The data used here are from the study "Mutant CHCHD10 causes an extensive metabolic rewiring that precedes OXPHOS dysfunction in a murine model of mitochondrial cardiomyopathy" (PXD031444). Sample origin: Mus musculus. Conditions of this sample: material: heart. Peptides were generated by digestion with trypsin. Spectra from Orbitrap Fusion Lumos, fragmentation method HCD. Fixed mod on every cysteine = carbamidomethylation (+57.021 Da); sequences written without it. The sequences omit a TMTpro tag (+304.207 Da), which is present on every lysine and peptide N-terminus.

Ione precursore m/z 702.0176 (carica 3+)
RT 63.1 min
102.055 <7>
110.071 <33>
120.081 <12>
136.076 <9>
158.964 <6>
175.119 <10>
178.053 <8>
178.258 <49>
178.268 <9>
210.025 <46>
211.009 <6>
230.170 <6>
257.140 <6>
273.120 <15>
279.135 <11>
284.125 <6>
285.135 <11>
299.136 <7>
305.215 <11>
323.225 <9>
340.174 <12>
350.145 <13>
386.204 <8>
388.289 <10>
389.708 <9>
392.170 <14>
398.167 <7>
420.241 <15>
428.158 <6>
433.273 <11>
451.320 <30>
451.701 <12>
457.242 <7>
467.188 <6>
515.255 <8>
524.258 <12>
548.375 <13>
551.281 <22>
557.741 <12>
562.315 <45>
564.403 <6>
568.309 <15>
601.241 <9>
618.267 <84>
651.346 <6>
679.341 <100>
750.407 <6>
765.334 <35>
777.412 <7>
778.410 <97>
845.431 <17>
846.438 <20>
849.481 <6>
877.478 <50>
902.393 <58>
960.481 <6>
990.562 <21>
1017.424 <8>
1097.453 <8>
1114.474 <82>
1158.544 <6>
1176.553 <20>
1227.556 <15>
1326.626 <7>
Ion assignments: 102.055 imm E, 110.071 imm H, 120.081 imm F, 175.119 y1, 257.140 int HF-28, 285.135 int HF, 305.215 cleaved tag, 350.145 int PDH, 392.170 y3, 420.241 b1, 451.701 y7^2+, 551.281 b2, 557.741 y9^2+, 601.241 y5-17, 618.267 y5, 651.346 a3, 679.341 b3, 765.334 y6, 778.410 b4, 849.481 a5, 877.478 b5, 902.393 y7, 990.562 b6, 1017.424 y8, 1097.453 y9-17, 1114.474 y9, 1227.556 y10, 1326.626 y11
Ranking:
* DMQVVLPDHFPECGR - 99%
Chemical formula: C85[13C]7H143N23[15N]2O27S2
Monoisotopic mass: 2103.0202 Da
Matched intensity: 62%
Backbone bonds with an ion: 12 of 14
Protein match: Potassium channel tetramerisation domain containing 12b (Kctd12b, Q8C7J6)
Protein positions: 85-99
Organism: Mus musculus